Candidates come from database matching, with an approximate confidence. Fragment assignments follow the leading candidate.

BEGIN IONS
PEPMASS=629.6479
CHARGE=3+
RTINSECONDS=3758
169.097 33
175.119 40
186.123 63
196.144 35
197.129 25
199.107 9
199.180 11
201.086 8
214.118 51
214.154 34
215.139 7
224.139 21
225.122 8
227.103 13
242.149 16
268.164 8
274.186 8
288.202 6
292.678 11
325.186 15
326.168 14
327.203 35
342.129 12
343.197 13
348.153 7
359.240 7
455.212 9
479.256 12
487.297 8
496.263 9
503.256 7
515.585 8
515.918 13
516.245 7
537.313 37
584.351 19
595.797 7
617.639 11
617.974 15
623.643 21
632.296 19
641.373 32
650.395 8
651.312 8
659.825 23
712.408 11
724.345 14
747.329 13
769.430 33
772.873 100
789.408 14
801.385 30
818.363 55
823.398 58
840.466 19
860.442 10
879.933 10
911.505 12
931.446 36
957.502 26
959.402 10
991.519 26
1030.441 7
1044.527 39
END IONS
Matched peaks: 175.119 = y1+, 186.123 = int NV-CO, 197.129 = int LT-H2O, 199.107 = int TP, 214.118 = int NV, 214.154 = a2+, 215.139 = int LT, 224.139 = b2-H2O+, 225.122 = b2-NH3+, 227.103 = int PE, 242.149 = b2+, 274.186 = y2+, 292.678 = y5++, 325.186 = b3-H2O+, 326.168 = b3-NH3+, 343.197 = b3+, 487.297 = y4+, 515.585 = y15+++, 515.918 = y15+++ iso1, 584.351 = y5+, 595.797 = y12++, 623.643 = parent-H2O+++, 641.373 = y6+, 651.312 = y13-NH3++, 659.825 = y13++, 712.408 = y7+, 724.345 = y14++, 769.430 = y8+, 772.873 = y15++, 823.398 = y16++, 840.466 = y9+, 879.933 = y17++, 911.505 = y10+, 959.402 = b8-NH3+, 1030.441 = b9-NH3+
Top candidate: QLTPEQQEAAGAGPNVVR with a sodium ion in place of a proton (+21.982 Da) (unlocalised), probability 90%
Protein match: O-acetylhomoserine aminocarboxypropyltransferase (SPO1431, Q5LTI3); Position in protein: 389-406

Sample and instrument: The study's record names Alteromonas macleodii and Ruegeria pomeroyi DSS-3. Sample details: strain: DSS-3; material: cells; medium: acetate. The protease used was trypsin. Instrument = Orbitrap Fusion.